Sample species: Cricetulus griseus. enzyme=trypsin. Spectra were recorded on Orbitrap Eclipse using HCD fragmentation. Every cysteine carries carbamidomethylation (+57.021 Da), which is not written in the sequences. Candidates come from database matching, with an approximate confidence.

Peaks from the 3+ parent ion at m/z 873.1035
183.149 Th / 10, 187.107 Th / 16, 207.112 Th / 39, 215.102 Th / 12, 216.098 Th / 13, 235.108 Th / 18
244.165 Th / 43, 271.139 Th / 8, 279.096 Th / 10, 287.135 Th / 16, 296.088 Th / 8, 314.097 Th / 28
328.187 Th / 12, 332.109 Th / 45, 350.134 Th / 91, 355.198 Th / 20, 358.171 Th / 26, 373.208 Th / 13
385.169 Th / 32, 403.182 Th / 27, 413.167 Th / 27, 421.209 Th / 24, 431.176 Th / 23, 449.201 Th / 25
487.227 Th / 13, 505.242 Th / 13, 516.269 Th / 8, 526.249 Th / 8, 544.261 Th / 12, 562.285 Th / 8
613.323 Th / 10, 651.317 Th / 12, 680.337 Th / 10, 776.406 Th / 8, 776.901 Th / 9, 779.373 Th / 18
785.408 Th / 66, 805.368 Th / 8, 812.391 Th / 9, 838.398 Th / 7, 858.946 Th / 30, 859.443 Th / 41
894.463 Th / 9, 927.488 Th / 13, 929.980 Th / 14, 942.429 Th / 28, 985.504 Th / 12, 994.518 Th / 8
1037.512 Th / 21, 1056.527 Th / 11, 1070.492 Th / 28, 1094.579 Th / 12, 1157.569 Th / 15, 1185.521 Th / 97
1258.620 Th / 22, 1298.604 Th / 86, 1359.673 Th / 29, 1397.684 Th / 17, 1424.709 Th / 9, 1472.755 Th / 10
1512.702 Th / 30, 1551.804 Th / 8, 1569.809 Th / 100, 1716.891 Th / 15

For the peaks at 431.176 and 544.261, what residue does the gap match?
With a residue mass of 113.084, leucine or isoleucine (L/I) matches the gap of 113.085.

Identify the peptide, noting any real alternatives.
ESDVLSQAAFPLTTTENSLSHLEK
Conf.: 99%
Other candidates: none

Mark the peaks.
- y14, 1569.809
- y14++, 785.408
- b3, 332.109
- y15++ iso1, 859.443
- y15++, 858.946
- b13, 1359.673
- b3-H2O, 314.097
- b4-H2O, 413.167
- a4, 403.182
- SQAA internal, 358.171
- b4, 431.176
- b12, 1258.620
- y19++, 1037.512
- y6-NH3++, 355.198
- SQA internal, 287.135
- y15, 1716.891
- y10, 1157.569
- y17++, 929.980
- y8, 927.488
- y18-NH3++, 985.504
- b5, 544.261
- DVL internal, 328.187
- y9, 1056.527
- y5, 613.323
- y12++, 680.337
- y13, 1472.755
- y16++, 894.463
- y14-NH3++, 776.901
- y14-H2O, 1551.804
- a5, 516.269
- y14-H2O++, 776.406
- QAA internal, 271.139
- b5-H2O, 526.249

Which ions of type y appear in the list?
y5, y8, y9, y10, y12, y13, y14, y15, y16, y17 and y19.

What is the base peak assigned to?
The peak at m/z 1569.809 belongs to y14, i.e. the last 14 residues (PLTTTENSLSHLEK), charge 1+.